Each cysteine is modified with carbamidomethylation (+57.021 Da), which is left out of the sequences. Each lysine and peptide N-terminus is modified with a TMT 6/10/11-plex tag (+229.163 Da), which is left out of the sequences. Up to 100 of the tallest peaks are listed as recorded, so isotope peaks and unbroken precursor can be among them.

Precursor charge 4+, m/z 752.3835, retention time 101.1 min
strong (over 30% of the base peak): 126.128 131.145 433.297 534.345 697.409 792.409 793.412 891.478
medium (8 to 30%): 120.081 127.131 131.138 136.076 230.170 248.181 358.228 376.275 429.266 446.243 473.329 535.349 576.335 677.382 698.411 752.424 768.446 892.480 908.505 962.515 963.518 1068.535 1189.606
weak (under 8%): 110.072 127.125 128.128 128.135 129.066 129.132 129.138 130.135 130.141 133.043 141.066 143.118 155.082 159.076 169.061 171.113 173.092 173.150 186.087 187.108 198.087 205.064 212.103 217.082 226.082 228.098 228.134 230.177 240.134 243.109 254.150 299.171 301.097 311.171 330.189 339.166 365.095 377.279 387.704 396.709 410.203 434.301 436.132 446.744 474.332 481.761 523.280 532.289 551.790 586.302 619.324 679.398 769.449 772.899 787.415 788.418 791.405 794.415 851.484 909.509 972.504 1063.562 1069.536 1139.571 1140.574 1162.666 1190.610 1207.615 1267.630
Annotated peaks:
120.081  imm(F)
126.128  reporter
127.125  reporter
127.131  reporter
128.128  reporter
128.135  reporter
129.066  GA internal
129.132  reporter
129.138  reporter
130.135  reporter
130.141  reporter
131.138  reporter
131.145  reporter
133.043  imm(C(cam))
136.076  imm(Y)
141.066  TG-H2O internal
143.118  VA-CO internal
155.082  AT-H2O internal
159.076  TG internal
171.113  VA internal
173.092  AT internal
186.087  GQ internal
205.064  GM[Oxidation] internal
217.082  TD internal
228.134  GLG internal
230.170  cleaved tag
243.109  GQG internal
299.171  LGQ internal
358.228  b(1)
365.095  CGM[Oxidation] internal
376.275  y(1)
377.279  y(1) M+1
429.266  b(2)
433.297  y(2)
434.301  y(2) M+1
436.132  ACGM[Oxidation] internal
534.345  y(3)
535.349  y(3) M+1
576.335  b(3)
677.382  b(4)
679.398  y(4)-H2O
697.409  y(4)
698.411  y(4) M+1
768.446  y(5)
769.449  y(5) M+1
792.409  b(5)
793.412  b(5) M+1
794.415  b(5) M+2
851.484  y(6)-CH4SO
891.478  b(6)
892.480  b(6) M+1
908.505  y(7)-CH4SO
909.509  y(7)-CH4SO M+1
962.515  b(7)
963.518  b(7) M+1
972.504  y(7)
1063.562  b(8)
1068.535  y(8)-CH4SO
1069.536  y(8)-CH4SO M+1
1139.571  y(9)-CH4SO
1140.574  y(9)-CH4SO M+1
1189.606  b(10)-H2O
1190.610  b(10)-H2O M+1
1207.615  b(10)
1267.630  y(11)-CH4SO
Likeliest peptide: QAFTDVATGSLGQGLGAACGM[Oxidation]AYTGK
ID confidence: 99%
Modifications: oxidation on M21
Chemical formula: C123[13C]8H210N32[15N]2O42S2
Theoretical neutral mass: 3005.4992 Da
Precursor error: +1.9 ppm
Backbone bonds with an ion: 15 of 25
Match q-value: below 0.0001
Protein's organism: Homo sapiens
Neutral mass: 3005.505 Da
Order not shown by the fragments: G9-S10, L11-C19, G20-M21

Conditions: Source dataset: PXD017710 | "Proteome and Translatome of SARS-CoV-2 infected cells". Derived from Homo sapiens. Sample details: run type: fraction series; material: cells; fraction: 6. Proteolytic enzyme: trypsin. These are HCD spectra acquired on Q Exactive HF.